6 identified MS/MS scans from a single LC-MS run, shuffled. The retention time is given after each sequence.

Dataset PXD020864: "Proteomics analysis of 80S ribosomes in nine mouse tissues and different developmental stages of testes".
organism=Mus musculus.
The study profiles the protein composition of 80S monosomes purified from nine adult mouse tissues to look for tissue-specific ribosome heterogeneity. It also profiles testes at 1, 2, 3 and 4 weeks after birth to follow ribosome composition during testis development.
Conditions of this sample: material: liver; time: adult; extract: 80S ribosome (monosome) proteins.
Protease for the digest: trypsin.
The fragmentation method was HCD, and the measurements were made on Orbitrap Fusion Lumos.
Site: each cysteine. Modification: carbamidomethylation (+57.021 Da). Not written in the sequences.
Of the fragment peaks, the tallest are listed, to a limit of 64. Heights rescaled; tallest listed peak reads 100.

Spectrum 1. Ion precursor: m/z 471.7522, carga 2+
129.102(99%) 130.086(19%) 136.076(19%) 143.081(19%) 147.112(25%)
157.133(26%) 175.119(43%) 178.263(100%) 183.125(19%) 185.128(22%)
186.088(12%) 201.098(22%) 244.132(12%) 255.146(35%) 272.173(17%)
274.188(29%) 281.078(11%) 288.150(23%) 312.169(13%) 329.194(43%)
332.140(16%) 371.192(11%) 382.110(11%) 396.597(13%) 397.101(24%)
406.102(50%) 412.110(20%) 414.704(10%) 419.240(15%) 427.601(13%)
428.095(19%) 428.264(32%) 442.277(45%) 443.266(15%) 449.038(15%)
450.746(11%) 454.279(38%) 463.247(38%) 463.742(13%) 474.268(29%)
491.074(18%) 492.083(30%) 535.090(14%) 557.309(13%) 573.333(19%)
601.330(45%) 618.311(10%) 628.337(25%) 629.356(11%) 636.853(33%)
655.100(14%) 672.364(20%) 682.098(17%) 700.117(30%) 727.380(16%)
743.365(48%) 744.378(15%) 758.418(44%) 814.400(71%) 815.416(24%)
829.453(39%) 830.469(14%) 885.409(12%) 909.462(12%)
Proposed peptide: KADADGIPR (confidence 99%)
What each peak is:
y8	814.400
y7	743.365
y4	442.277
y1	175.119
prec-NH3²⁺	463.247
y2-NH3	255.146
y6	628.337
y2	272.173
y5	557.309
Looks chimeric with: IAGQVAAANK (2+), giving y1 147.112, b2 185.128, y5 474.268, y6 573.333, y8 758.418, y9 829.453
RT: 10.4 min

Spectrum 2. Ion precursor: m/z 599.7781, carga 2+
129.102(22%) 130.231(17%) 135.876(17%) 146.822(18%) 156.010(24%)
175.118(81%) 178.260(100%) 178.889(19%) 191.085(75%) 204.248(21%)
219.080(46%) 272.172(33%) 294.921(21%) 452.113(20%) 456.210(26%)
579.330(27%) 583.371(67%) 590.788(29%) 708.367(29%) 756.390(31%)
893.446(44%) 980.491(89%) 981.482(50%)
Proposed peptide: M[Oxidation]ASGQEYQIR (confidence 99%)
What each peak is:
y8	980.491
y1	175.118
a2	191.085
b2	219.080
y7	893.446
y5	708.367
y4	579.330
RT: 21.1 min

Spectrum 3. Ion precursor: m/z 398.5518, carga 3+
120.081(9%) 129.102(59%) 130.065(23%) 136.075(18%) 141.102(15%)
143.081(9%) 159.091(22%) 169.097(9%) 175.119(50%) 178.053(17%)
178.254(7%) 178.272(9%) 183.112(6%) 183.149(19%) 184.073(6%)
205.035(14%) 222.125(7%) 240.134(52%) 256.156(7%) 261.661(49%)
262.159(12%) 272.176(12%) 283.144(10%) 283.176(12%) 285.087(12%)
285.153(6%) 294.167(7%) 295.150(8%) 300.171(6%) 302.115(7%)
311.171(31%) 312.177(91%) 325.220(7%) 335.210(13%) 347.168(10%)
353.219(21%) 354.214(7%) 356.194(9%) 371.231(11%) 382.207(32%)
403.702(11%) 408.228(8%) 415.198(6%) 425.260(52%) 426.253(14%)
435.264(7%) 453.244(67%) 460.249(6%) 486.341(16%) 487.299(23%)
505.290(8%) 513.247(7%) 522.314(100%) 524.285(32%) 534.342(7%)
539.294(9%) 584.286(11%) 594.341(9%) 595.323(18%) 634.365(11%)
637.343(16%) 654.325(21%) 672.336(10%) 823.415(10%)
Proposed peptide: EKIWDPIHR (confidence 99%)
What each peak is:
y4	522.314
y2	312.177
b2-H2O	240.134
y3	425.260
y1	175.119
y4²⁺	261.661
y8-NH3²⁺	524.285
Imm-W	159.091
b3-H2O	353.219
b5-H2O	654.325
y5	637.343
internal IW-CO	272.176
y6-NH3²⁺	403.702
b3	371.231
y6	823.415
b5	672.336
b4-H2O	539.294
y2-NH3	295.150
y4-NH3	505.290
y2-H2O	294.167
internal WD	302.115
internal IW	300.171
internal IWD	415.198
RT: 34.2 min

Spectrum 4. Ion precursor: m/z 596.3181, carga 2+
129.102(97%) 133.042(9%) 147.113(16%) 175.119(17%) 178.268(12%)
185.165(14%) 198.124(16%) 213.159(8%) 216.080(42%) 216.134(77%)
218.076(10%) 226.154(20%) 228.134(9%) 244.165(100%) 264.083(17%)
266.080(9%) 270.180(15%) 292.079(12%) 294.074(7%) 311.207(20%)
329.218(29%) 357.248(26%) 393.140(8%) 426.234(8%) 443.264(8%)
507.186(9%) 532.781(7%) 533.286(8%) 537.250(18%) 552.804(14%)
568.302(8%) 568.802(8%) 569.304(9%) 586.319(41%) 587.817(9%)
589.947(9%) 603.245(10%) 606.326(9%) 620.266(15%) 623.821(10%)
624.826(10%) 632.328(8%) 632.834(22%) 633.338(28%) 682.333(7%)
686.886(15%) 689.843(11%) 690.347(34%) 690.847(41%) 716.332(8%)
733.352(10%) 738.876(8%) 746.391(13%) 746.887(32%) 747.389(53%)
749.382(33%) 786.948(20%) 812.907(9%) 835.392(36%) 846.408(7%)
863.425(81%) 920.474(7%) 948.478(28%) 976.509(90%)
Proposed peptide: SKINYGGDIPK (confidence 90%)
What each peak is:
y2	244.165
y1-H2O	129.102
y9	976.509
y8	863.425
b2	216.134
y6	586.319
b8	835.392
y7	749.382
b3	329.218
b9	948.478
y3	357.248
y2-H2O	226.154
b3-H2O	311.207
b2-H2O	198.124
y1	147.113
y10²⁺	552.804
internal IN	228.134
b5	606.326
b4	443.264
b4-NH3	426.234
internal YGGD	393.140
RT: 24.9 min

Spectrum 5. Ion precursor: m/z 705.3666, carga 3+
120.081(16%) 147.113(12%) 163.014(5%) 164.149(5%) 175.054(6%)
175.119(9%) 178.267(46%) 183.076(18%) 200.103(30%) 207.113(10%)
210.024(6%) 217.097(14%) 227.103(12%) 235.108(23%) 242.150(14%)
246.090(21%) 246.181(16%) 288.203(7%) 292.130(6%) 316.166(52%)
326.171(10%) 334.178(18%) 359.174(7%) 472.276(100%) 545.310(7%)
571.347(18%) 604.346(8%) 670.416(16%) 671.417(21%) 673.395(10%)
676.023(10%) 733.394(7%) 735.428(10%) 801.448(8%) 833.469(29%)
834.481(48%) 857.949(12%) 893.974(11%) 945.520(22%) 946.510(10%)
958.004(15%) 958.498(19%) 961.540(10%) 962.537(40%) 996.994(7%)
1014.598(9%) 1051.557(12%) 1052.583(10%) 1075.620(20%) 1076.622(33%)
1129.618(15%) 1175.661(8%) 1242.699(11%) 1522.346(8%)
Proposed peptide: AQEANMNLLDEVLKQEIR (confidence 99%)
What each peak is:
b2	200.103
y16²⁺ isotope	958.498
b2-NH3	183.076
y9	1129.618
y16²⁺	958.004
y14²⁺	857.949
y10	1242.699
y5	673.395
y12²⁺	735.428
y8	1014.598
y1	175.119
y4	545.310
y2	288.203
Looks chimeric with: FSVLQYVVPEVK (2+), giving y1 147.113, b2 235.108, y2 246.181, b3 334.178, y4 472.276, y5 571.347, y6 670.416, y8 961.540
RT: 78.2 min

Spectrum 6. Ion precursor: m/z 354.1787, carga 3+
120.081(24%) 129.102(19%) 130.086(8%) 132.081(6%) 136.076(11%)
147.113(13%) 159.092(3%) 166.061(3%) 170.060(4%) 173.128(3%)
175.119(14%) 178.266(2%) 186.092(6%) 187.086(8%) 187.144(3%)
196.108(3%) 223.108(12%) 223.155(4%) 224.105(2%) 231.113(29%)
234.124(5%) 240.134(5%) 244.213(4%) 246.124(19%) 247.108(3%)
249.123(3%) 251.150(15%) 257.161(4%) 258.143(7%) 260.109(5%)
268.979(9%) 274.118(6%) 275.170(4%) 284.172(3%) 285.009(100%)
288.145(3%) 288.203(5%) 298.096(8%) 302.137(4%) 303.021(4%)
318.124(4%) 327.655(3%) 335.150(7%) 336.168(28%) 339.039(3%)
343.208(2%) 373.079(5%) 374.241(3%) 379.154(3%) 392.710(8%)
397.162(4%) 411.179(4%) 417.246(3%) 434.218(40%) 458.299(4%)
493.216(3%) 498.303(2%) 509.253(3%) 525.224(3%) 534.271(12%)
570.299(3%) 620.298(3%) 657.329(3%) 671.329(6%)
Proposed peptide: EFLHCVQK (confidence 99%)
What each peak is:
y5²⁺	336.168
Imm-F	120.081
y1-H2O	129.102
y1	147.113
y4	534.271
y1-NH3	130.086
y6²⁺	392.710
y2-NH3	258.143
y5	671.329
internal LHC	411.179
y2-H2O	257.161
internal HCV	397.162
y2	275.170
internal HCVQ	525.224
a2	249.123
y5-NH3²⁺	327.655
b4-H2O	509.253
y3	374.241
RT: 19.8 min